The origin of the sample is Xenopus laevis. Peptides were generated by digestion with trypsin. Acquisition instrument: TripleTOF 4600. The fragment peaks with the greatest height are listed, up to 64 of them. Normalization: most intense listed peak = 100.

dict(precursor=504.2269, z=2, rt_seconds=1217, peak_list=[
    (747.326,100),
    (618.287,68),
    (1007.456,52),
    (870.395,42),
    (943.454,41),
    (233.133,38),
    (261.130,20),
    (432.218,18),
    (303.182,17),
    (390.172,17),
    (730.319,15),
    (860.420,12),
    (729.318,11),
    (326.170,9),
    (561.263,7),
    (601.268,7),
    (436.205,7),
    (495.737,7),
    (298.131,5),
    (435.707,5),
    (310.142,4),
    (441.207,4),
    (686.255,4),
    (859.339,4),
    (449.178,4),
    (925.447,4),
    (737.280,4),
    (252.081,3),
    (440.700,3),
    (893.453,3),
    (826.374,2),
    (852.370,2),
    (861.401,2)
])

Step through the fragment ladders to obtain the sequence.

The precursor appears at m/z 504.2269 with charge 2+; its neutral mass is 1006.439 Da.

y series from the C-terminal end, starting value H2O + H+ (19.018):
y2 303.182: +284.164 = possibly Q + R (order not shown)
y3 432.218: +129.036 = E
y4 561.263: +129.045 = E
y5 618.287: +57.024 = G
y6 747.326: +129.039 = E
y7 860.420: +113.094 = L/I
From the end of the y ladder to the whole peptide (MH+): 147.03 = M(+15.99)

From the N-terminus, the b series, with one proton (1.007) as its origin:
b2 261.130: +260.123 = possibly L/I + M(+15.99), or P + Y (order not shown)
b3 390.172: +129.042 = E

These singly charged ions give only part of the sequence: M(ox)LEGEE<284.164>. L is written for L/I.

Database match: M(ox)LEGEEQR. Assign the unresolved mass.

284.164 = QR (calculated 284.160)
Whole peptide: calculated 1006.439 Da, measured 1006.439.

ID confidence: 99%
Fragment assignments: a2 at 233.133; b2 at 261.130; y2 at 303.182; b3-CH4SO at 326.170; b3 at 390.172; y3 at 432.218; y4 at 561.263; y5-NH3 at 601.268; y5 at 618.287; y6-H2O at 729.318; y6 at 747.326; y7 at 860.420; precursor at 1007.456